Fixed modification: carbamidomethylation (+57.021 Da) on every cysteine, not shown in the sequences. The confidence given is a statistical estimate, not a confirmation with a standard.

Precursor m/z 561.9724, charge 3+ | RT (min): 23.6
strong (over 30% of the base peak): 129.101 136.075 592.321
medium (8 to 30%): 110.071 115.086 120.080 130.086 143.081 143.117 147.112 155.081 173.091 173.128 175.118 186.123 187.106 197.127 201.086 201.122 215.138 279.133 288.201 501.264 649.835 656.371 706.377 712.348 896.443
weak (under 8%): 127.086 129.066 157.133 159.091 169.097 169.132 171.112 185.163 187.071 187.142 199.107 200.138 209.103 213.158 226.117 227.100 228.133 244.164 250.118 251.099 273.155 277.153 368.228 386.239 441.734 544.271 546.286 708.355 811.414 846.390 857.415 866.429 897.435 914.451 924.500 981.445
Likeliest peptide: SGKLDPVIGRDEEIR
Chance of being right: 90%
Mods: none
Calculated monoisotopic mass: 1682.8951 Da
Error: +0.1 ppm
Cleavages seen: 6 of 14
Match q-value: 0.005
Peak assignments:
175.118 y1
288.201 y2
546.286 y4
592.321 y10++
649.835 y11++
706.377 y12++
273.155 b3
386.239 b4
501.264 b5
857.415 y7-NH3
368.228 b4-H2O

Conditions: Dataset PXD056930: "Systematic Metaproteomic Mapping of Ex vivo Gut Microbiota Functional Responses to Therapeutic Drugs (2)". Ex vivo fecal microbiota cultured with drugs; proteins trypsin-digested; label-free nanoLC-MS/MS on C18 tip column, 1 h gradient, Orbitrap Exploris 480, DDA top-15 HCD. The digest was prepared with trypsin. Precursors were fragmented using HCD; instrument: Orbitrap Exploris 480.